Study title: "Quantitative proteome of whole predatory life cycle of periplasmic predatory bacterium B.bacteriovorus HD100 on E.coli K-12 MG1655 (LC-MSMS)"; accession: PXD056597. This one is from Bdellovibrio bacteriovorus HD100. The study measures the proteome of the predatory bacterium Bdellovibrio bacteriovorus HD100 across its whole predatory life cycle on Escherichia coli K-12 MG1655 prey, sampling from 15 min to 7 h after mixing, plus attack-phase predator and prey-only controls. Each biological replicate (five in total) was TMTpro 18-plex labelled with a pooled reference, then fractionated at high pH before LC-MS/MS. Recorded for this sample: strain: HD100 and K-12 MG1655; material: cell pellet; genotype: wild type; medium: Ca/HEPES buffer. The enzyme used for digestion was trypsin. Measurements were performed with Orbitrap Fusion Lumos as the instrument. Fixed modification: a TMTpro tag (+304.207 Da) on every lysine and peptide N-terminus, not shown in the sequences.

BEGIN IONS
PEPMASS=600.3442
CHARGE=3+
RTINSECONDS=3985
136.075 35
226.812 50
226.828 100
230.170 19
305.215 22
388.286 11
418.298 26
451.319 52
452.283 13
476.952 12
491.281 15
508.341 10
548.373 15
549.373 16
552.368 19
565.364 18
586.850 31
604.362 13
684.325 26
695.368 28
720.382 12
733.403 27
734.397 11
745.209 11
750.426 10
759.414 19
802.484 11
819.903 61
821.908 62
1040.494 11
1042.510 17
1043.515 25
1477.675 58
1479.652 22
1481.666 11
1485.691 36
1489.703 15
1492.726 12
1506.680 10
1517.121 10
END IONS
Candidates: {"ADLEYPLQNK": 0.99}
Elemental formula: C69[13C]14H133N15[15N]4O24; Cleavages seen: 6 of 9; From protein: Asparagine--tRNA ligase (asnS, Q6MP15); Organism: Bdellovibrio bacteriovorus; Neutral mass: 1798.011 Da
Identified fragments: 136.075 (Imm-Y), 305.215 (cleaved tag), 451.319 (y1), 452.283 (y5(2+)), 491.281 (b2), 565.364 (y2), 604.362 (b3), 733.403 (b4)